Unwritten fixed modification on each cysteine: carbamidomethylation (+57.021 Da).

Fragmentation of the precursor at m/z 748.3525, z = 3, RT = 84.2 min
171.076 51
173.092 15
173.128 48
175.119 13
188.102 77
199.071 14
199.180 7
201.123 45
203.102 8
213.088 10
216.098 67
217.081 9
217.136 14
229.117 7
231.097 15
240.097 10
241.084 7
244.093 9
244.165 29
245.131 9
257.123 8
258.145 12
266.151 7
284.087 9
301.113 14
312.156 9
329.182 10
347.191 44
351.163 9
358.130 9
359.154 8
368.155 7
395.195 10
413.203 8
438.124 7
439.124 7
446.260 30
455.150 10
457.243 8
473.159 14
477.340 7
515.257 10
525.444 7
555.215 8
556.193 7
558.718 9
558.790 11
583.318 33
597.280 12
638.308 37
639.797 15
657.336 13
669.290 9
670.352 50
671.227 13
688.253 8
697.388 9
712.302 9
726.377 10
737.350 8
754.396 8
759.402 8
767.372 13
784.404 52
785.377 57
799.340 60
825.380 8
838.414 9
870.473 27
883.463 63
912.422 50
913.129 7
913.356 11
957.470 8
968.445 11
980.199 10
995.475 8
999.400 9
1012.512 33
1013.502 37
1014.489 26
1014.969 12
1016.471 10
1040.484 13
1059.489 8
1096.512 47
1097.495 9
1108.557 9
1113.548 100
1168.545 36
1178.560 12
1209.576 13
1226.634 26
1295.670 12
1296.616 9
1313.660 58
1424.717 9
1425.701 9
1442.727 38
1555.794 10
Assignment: NTN[Deamidated]GGQDLESLTEVNSHVAEK, 95%
Modified residues: deamidation on N3 | Monoisotopic mass: 2242.0349 Da | Precursor mass error: +0.3 ppm | Intensity explained: 49% | Bond coverage: 12 of 20 | Organism: Mus musculus | Measured neutral mass: 2242.036 Da | Order taken from the database: N1-T2, G4-D7, L8-E9, V14-N15, A19-K21
Fragment matches:
m/z 173.13: internal SL-CO
m/z 188.10: a2
m/z 199.07: b2-NH3
m/z 201.12: internal SL
m/z 203.10: internal TE-CO
m/z 213.09: internal TE-H2O
m/z 216.10: b2
m/z 217.08: internal TN[Deamidated]
m/z 229.12: internal DL
m/z 231.10: internal TE
m/z 244.09: internal QD
m/z 258.15: y2-H2O
m/z 301.11: internal GQD
m/z 329.18: y3-H2O
m/z 347.19: y3
m/z 446.26: y4
m/z 555.22: b6-H2O
m/z 556.19: b6-NH3
m/z 583.32: y5
m/z 638.31: y18(3+)
m/z 657.34: y12(2+)
m/z 670.35: y6
m/z 671.23: b7-NH3
m/z 688.25: b7
m/z 767.37: y7-NH3
m/z 883.46: y8
m/z 913.36: b9-NH3
m/z 995.48: y9-NH3
m/z 999.40: b10-H2O
m/z 1012.51: y9
m/z 1014.49: y19(2+)
m/z 1113.55: y10
m/z 1226.63: y11
m/z 1295.67: y12-H2O
m/z 1313.66: y12
m/z 1555.79: y14

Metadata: Species of origin: Mus musculus. Sample conditions: strain: Pkd1 flox/flox; Pax8rtTA; TetOCre; material: primary kidney cell culture; extract: anti-Anks3 immunoprecipitate, 75 kDa gel band. The digestion used trypsin. Instrument | Q Exactive Plus.